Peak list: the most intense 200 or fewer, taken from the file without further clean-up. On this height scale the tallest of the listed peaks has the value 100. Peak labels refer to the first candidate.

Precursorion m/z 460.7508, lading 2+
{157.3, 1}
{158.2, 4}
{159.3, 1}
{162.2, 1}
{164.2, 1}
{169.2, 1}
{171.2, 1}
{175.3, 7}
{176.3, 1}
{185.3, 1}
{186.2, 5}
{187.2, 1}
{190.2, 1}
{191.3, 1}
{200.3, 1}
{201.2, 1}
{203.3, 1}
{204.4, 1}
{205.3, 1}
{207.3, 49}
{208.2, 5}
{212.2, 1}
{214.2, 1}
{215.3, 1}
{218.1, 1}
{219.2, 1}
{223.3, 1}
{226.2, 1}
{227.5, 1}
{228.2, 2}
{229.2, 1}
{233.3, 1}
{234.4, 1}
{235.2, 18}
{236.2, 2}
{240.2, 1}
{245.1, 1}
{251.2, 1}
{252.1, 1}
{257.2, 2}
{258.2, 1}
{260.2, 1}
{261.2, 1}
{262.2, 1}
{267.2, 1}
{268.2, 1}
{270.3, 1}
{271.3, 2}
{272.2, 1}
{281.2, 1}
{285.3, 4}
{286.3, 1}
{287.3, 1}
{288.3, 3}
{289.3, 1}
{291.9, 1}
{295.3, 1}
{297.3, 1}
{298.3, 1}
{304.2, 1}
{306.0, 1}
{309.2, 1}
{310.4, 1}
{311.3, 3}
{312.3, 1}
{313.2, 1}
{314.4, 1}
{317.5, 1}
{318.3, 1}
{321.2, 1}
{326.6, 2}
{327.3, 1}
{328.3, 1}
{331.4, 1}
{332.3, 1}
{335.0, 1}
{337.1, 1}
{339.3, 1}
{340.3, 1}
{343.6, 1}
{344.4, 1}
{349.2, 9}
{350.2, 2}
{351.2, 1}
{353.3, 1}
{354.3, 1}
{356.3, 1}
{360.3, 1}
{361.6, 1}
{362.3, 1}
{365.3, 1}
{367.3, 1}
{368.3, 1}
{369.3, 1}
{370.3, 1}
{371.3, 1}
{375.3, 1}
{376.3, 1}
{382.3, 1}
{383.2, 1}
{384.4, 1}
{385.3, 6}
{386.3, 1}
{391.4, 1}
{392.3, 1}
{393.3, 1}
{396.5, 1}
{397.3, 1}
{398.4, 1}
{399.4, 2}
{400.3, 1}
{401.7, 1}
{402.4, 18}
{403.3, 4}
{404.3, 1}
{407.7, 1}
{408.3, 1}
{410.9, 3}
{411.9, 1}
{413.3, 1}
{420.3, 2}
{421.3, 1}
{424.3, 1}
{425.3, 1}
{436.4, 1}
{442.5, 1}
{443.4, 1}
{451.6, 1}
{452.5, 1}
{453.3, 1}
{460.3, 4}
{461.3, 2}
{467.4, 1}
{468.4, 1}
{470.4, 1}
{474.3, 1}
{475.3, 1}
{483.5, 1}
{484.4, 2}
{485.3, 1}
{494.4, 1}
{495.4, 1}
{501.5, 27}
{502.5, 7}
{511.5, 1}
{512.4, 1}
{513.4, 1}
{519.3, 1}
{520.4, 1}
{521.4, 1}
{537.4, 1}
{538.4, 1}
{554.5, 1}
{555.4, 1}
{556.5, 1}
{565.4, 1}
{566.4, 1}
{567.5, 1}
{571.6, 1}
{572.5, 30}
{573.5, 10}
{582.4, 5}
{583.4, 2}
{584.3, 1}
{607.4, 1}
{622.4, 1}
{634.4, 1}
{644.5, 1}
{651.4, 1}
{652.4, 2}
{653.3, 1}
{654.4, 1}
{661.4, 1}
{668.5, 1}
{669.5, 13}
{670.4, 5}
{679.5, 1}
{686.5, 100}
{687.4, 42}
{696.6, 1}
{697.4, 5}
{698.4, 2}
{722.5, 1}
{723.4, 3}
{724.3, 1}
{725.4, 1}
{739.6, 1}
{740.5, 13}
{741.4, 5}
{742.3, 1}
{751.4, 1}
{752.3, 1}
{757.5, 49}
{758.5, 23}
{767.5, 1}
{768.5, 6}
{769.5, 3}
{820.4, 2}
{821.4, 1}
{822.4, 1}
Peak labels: 686.5 [y6]; 207.3 [a2]; 757.5 [y7]; 687.4 [y6 isotope]; 572.5 [y5]; 501.5 [y4]; 758.5 [y7 isotope]; 235.2 [b2]; 402.4 [y3]; 740.5 [y7-NH3]; 669.5 [y6-NH3]; 573.5 [y5 isotope]; 349.2 [b3]; 175.3 [y1]; 385.3 [y3-NH3]; 741.4 [y7-NH3 isotope]; 670.4 [y6-NH3 isotope]; 158.2 [y1-NH3]; 288.3 [y2]; 271.3 [y2-NH3]; 484.4 [y4-NH3]; 420.3 [b4]; 350.2 [b3 isotope]; 386.3 [y3-NH3 isotope]; 485.3 [y4-NH3 isotope]; 421.3 [b4 isotope]
Candidate sequences:
- YANAVNIR, probability 0.99
Molecular formula: C40H65N13O12
Matched intensity: 74%
Cleavages seen: 7 of 7
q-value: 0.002
Measured neutral mass: 919.487 Da
Specificity: one end was not made by the enzyme
Order not shown by the fragments: none

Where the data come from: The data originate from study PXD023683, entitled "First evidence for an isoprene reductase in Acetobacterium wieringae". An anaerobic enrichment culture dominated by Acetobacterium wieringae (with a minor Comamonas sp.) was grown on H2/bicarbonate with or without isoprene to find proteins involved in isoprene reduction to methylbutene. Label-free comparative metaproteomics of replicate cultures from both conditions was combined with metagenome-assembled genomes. The sample: organism: enrichment culture (Acetobacterium wieringae and Comamonas sp.); material: cells; medium: H2/bicarbonate minimal medium; treatment: isoprene; time: 10 days. Protease used: trypsin. Setup: Orbitrap Fusion Lumos, HCD. Fragments were measured at unit resolution, so match them within 0.5 m/z.